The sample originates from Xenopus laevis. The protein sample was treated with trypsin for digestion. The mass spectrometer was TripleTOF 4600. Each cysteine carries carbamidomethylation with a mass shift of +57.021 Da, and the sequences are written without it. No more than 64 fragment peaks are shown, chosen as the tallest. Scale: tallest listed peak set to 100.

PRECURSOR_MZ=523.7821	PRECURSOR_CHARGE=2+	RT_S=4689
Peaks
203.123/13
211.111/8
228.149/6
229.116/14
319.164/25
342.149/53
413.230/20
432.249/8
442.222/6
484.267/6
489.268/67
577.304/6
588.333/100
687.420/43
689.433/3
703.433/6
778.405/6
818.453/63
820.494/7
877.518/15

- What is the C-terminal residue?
  Lysine, written K.

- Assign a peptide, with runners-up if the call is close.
  1. EVMVVGIGDK, probability 0.99

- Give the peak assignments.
  b_2-H2O 211.11, b_2 229.12, y_3 319.16, b_3-H2O 342.15, y_4 432.25, y_5 489.27, y_6 588.33, y_7 687.42, y_8 818.45

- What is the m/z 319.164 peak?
  The signal at m/z 319.164 corresponds to y_3, namely the last 3 residues (GDK), charge 1+.

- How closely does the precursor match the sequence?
  From the calculated m/z, 523.7812, an error of +1.8 ppm follows.

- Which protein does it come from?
  ATP synthase subunit gamma (XELAEV_18020916mg, A0A974D7U5), residues 137 to 146; it is shared, with other genes numbering 3.